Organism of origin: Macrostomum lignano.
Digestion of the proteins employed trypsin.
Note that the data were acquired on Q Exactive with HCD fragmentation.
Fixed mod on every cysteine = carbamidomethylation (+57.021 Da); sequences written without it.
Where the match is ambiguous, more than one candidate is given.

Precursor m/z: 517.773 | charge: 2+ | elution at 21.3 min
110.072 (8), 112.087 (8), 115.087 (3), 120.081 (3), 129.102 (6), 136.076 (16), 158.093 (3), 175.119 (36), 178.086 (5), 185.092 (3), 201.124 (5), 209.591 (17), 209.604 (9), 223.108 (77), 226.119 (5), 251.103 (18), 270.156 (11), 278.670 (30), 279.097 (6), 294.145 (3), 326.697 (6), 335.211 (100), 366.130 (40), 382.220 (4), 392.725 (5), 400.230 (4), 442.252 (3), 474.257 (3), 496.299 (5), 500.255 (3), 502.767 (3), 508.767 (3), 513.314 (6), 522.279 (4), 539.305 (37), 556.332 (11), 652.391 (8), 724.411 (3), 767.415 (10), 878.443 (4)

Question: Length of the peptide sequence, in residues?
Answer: A total of 8 residues.

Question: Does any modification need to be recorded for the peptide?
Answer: No, nothing to report.

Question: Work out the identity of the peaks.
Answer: y1 +R at 175.119 | y4 +PQR at 556.332 | y4++ at 278.670 | y5++ +L at 335.211 | y6++ +D at 392.725 | y7++ +Y at 474.257 | b2 +SY at 251.103 | b3 +D at 366.130 | y1-NH3 at 158.093 | y3-NH3 at 442.252 | y4-NH3 at 539.305 | y4-NH3++ at 270.156 | y5-NH3 at 652.391 | y5-NH3++ at 326.697 | y6-NH3 at 767.415 | a2 at 223.108 | precursor-H2O++ at 508.767 | internal PQ at 226.119 | internal YD at 279.097 | internal PQR at 382.220 | Imm-R-NH3 at 112.087 | Imm-Y at 136.076

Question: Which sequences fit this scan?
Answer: SYDLPQRR
Certainty: high, 99%
Alternative assignments: -

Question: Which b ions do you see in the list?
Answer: b2 and b3.

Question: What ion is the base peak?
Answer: The identity of the m/z 335.211 peak is y5++: the last 5 residues (LPQRR), charge 2+.